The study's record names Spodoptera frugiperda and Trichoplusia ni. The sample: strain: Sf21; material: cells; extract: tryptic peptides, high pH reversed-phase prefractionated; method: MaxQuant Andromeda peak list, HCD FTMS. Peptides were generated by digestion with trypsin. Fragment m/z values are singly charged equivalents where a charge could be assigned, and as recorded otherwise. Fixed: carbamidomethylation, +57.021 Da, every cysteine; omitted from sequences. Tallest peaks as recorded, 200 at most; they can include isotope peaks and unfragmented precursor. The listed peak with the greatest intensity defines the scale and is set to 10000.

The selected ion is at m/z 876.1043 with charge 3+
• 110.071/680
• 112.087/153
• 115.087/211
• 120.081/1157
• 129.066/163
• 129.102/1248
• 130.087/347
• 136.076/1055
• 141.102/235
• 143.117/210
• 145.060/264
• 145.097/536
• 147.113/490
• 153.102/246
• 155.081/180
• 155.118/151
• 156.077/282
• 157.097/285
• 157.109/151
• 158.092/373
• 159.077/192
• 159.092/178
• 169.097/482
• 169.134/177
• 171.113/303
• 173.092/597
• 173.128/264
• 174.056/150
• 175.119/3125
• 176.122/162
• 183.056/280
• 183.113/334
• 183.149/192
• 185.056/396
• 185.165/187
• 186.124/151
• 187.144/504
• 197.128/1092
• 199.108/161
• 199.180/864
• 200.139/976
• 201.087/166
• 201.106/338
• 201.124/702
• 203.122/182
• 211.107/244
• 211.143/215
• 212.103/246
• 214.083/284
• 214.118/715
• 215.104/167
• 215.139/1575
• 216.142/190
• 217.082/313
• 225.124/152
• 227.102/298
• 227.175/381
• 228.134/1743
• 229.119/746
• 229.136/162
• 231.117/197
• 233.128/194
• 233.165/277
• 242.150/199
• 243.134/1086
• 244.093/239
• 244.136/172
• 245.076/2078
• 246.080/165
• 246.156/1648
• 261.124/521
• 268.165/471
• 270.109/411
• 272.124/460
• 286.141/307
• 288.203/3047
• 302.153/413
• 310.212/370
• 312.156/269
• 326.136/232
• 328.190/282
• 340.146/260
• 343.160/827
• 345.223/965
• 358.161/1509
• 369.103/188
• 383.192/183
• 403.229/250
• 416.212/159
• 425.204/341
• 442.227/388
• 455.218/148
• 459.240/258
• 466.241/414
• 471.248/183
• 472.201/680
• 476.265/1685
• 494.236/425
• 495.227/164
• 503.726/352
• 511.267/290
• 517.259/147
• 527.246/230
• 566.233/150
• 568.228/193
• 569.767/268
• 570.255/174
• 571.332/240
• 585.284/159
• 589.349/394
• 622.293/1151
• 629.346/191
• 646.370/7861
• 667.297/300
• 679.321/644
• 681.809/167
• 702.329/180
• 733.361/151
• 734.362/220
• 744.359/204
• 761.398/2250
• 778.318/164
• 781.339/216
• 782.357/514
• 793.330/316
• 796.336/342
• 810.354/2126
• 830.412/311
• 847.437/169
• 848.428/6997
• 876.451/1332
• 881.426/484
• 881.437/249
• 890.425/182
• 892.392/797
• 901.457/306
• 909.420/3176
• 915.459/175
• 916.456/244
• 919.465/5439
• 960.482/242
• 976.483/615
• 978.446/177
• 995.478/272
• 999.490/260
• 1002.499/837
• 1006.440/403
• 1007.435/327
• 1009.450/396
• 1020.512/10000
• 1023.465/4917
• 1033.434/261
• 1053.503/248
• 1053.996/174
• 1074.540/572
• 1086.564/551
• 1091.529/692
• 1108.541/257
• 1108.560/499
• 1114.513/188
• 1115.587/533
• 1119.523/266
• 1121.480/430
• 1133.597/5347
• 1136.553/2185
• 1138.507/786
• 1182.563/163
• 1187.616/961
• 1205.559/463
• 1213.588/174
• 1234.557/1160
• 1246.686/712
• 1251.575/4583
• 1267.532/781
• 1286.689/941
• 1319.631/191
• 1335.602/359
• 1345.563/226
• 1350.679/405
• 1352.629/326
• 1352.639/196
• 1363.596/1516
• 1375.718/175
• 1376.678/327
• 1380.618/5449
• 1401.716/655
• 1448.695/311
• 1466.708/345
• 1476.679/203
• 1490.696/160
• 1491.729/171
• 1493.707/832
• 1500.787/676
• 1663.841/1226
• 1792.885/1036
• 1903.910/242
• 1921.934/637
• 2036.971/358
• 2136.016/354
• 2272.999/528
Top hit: IENHQGMVNLDEIITASDGIMVAR
Match probability: 0.99
Other contenders: none found
Elemental formula: C110H184N32O38S2
Calculated monoisotopic mass: 2625.2891 Da
Error: +0.8 ppm
Bond coverage: 21 of 23
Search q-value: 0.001
Protein: Pyruvate kinase (LOC118281561, A0A2H1V6Z8)
Position in protein: 276-299
Residues whose order the peaks leave open: I1-E2, N3-H4
Fragment matches: imm H (110.071); imm R-NH3 (112.087); int. GI-CO (143.117); int. TA-CO (145.097); int. TA-H2O (155.081); y1-H2O (157.109); y1-NH3 (158.092); int. AS (159.077); int. GI (171.113); int. TA (173.092); y1 (175.119); y1 isotope (176.122); int. VN-CO (186.124); int. II-CO (199.180); int. NL-CO (200.139); int. LD-CO (201.124); int. MV-CO (203.122); int. VN (214.118); a2 (215.139); a2 isotope (216.142); int. DE-CO (217.082); b2-H2O (225.124); int. II (227.175); int. NL (228.134); int. LD (229.119); int. NL isotope (229.136); int. MV (231.117); b2 (243.134); int. EN (244.093); b2 isotope (244.136); int. DE (245.076); int. DE isotope (246.080); y2 (246.156); int. DGI (286.141); int. GIM (302.153); b3-NH3 (340.146); int. NLD (343.160); y3 (345.223); int. LDE (358.161); int. VNLD (442.227); b8²⁺ (455.218); y4-NH3 (459.240); a4 (466.241); int. LDEI (471.248); int. NLDE (472.201); y4 (476.265); b4 (494.236); b9-NH3²⁺ (503.726); y5 (589.349); b5 (622.293); y6-NH3 (629.346); y6 (646.370); b6 (679.321); b12-H2O²⁺ (681.809); y7 (761.398); a7 (782.357); b7-NH3 (793.330); b7 (810.354); y8-H2O (830.412); y8 (848.428); b16-NH3²⁺ (881.426); b8-NH3 (892.392); y9-H2O (901.457); b8 (909.420); y9 (919.465); a9 (995.478); y10-H2O (1002.499); b9-NH3 (1006.440); b9-NH3 isotope (1007.435); y10 (1020.512); b9 (1023.465); a10 (1108.560); y11-H2O (1115.587); b10-NH3 (1119.523); y11 (1133.597); b10 (1136.553); b22-NH3²⁺ (1182.563); b11-NH3 (1234.557); y12 (1246.686); b11 (1251.575); a12 (1352.629); b12-NH3 (1363.596); y13 (1375.718); b12 (1380.618); b13-NH3 (1476.679); b13 (1493.707)